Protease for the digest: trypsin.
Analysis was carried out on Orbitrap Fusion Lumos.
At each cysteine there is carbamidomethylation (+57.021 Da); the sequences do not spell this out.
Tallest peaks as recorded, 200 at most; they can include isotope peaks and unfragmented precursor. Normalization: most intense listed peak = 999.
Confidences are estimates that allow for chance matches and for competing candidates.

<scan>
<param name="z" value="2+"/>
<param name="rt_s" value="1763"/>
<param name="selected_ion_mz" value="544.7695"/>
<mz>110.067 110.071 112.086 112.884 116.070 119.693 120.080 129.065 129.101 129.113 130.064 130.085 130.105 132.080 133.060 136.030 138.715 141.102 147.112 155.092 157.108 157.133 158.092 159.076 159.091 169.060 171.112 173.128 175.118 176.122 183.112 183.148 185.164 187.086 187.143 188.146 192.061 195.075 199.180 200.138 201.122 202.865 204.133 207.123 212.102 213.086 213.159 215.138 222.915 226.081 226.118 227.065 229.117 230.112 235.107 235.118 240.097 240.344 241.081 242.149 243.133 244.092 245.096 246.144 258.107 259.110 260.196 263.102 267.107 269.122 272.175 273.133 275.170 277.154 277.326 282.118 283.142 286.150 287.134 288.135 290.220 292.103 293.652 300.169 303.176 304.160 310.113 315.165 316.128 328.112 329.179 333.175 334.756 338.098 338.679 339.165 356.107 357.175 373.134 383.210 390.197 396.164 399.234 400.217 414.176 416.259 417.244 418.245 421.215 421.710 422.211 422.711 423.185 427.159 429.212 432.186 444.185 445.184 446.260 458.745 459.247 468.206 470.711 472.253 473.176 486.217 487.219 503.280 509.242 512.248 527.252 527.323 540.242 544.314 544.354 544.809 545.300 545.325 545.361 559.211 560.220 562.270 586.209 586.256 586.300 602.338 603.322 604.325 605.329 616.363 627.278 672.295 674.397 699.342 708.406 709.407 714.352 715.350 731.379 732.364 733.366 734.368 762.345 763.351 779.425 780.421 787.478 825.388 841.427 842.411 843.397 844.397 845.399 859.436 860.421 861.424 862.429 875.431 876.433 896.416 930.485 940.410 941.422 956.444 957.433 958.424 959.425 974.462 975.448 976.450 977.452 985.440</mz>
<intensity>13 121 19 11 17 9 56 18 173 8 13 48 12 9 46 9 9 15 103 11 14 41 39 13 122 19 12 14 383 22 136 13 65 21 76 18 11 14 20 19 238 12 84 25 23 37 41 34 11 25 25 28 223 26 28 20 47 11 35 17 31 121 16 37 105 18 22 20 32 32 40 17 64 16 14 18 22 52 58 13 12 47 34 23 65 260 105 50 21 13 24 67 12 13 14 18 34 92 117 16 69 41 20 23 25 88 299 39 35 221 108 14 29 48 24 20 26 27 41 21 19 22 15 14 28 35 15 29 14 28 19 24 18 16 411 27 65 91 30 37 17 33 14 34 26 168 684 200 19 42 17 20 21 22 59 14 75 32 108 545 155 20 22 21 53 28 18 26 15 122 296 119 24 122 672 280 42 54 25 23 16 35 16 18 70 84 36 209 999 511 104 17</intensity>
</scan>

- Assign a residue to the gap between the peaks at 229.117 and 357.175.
  A difference of 128.058 is observed; it matches glutamine (Q), residue mass 128.059.

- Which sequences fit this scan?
  IDQEWIQ[+0.9840]R, 0.98

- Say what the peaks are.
  112.086 imm. R-NH3, 129.113 imm. R, 157.108 y1-H2O+, 158.092 y1-NH3+, 159.091 imm. W, 175.118 y1+, 176.122 y1+ isotope, 201.122 a2+, 215.138 internal IQ[+0.9840]-CO, 229.117 b2+, 230.112 internal QE-CO, 240.097 internal QE-H2O, 243.133 internal IQ[+0.9840], 244.092 internal DQ, 245.096 internal DQ isotope, 258.107 internal QE, 259.110 internal QE isotope, 272.175 internal WI-CO, 286.150 y2-H2O+, 287.134 y2-NH3+, 288.135 internal EW-CO, 293.652 y4-NH3++, 300.169 internal WI, 304.160 y2+, 316.128 internal EW, 329.179 a3+, 339.165 b3-H2O+, 357.175 b3+, 373.134 internal DQE, 399.234 y3-H2O+, 400.217 y3-NH3+, 417.244 y3+, 418.245 y3+ isotope, 421.710 y6-H2O++, 422.211 y6-H2O++ isotope, 422.711 y6-H2O++ 2nd isotope, 429.212 internal EWI, 444.185 internal QEW, 468.206 b4-H2O+, 486.217 b4+, 487.219 b4+ isotope, 559.211 internal DQEW, 560.220 internal DQEW isotope, 586.300 y4-NH3+, 603.322 y4+, 604.325 y4+ isotope, 605.329 y4+ 2nd isotope, 672.295 b5+, 714.352 y5-H2O+, 715.350 y5-H2O+ isotope, 732.364 y5+, 733.366 y5+ isotope, 734.368 y5+ 2nd isotope, 842.411 y6-H2O+, 843.397 y6-NH3+, 844.397 y6-NH3+ isotope, 845.399 y6-NH3+ 2nd isotope, 860.421 y6+, 861.424 y6+ isotope, 862.429 y6+ 2nd isotope, 896.416 b7-H2O+, 957.433 y7-H2O+, 958.424 y7-NH3+, 959.425 y7-NH3+ isotope, 975.448 y7+, 976.450 y7+ isotope, 977.452 y7+ 2nd isotope